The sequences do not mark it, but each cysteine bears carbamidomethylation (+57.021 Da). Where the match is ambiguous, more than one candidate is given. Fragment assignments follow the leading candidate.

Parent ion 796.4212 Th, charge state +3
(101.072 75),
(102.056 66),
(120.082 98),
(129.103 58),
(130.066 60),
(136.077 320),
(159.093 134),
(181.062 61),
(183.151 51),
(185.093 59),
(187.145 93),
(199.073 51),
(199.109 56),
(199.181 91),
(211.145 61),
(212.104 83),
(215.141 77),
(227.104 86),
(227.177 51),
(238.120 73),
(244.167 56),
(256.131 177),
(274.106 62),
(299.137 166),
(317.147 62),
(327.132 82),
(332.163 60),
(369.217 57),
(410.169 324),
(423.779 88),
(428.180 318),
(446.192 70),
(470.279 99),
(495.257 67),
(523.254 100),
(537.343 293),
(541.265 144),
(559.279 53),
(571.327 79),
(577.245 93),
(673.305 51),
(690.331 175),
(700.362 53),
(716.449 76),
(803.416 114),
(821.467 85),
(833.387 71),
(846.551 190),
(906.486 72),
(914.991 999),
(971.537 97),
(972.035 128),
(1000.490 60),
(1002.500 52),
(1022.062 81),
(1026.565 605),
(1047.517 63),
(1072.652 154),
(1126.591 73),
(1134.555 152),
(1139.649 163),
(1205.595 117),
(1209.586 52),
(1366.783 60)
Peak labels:
| m/z | ion |
|---|---|
| 470.279 | y4 |
| 571.327 | y5 |
| 700.362 | y6 |
| 1026.565 | y9 |
| 1139.649 | y10 |
| 1366.783 | y12 |
| 914.991 | y16^2 |
| 971.537 | y17^2 |
| 1022.062 | y18^2 |
| 274.106 | b3 |
| 446.192 | b5 |
| 559.279 | b6 |
| 906.486 | y16-NH3^2 |
| 199.073 | b2-H2O |
| 327.132 | b4-H2O |
| 428.180 | b5-H2O |
| 541.265 | b6-H2O |
| 102.056 | a1 |
| 183.151 | IP-CO internal |
| 185.093 | PS internal |
| 187.145 | TI-CO internal |
| 199.109 | PT internal |
| 199.181 | II-CO internal |
| 211.145 | IP internal |
| 215.141 | TI internal |
| 227.177 | II internal |
| 317.147 | SGAT internal |
| 332.163 | PSF internal |
| 577.245 | PSFMN internal |
| 690.331 | PSFMNI internal |
| 120.082 | immonium F |
| 972.035 | y17^2+i |
ID: ESGATIPSFMNIIPTKETPPTR
Confidence: 90%
Modified residues: none | Elemental formula: C105H171N27O34S | Error: +9.0 ppm | Share of listed intensity explained: 55% | Cleavages seen: 10 of 21 | Protein: V-type proton ATPase 116 kDa subunit a 2 (ATP6V0A2, Q9Y487) | Precursor neutral mass: 2386.242 Da

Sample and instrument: The sample was obtained from Homo sapiens. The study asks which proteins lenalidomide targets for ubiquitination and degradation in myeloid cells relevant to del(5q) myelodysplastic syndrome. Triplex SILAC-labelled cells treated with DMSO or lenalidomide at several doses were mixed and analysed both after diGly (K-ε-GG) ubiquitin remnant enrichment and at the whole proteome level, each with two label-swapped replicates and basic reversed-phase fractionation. The sample: extract: whole proteome; method: triplex SILAC (light/medium/heavy), basic reversed-phase fractionation, Q Exactive; silac mix: light DMSO, medium lenalidomide 1 uM, heavy lenalidomide 10 uM; fraction: 21. The protease here was trypsin. Fragmentation type: HCD.